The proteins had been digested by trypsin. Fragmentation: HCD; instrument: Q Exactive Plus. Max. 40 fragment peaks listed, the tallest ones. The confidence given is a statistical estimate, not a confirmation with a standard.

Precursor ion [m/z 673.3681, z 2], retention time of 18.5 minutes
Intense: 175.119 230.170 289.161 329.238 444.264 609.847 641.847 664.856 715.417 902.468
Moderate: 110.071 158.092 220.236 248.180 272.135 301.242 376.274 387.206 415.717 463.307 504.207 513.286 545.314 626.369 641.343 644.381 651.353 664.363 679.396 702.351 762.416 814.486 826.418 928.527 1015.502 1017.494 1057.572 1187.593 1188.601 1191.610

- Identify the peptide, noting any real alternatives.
  [TMT6plex]-VN[Deamidated]TVAVNENR
Confidence: very strong, 99%

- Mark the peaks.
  [(175.119, "y1"), (289.161, "y2"), (702.351, "y6"), (902.468, "y8"), (1017.494, "y9"), (329.238, "b1"), (444.264, "b2"), (545.314, "b3"), (644.381, "b4"), (715.417, "b5"), (814.486, "b6"), (928.527, "b7"), (1057.572, "b8"), (158.092, "y1-NH3"), (272.135, "y2-NH3"), (626.369, "b4-H2O"), (301.242, "a1"), (664.363, "parent-H2O(2+)"), (664.856, "parent-NH3(2+)"), (230.170, "cleaved tag")]

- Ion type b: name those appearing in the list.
  b1, b2, b3, b4, b5, b6, b7 and b8.

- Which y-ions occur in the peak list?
  y1, y2, y6, y8 and y9.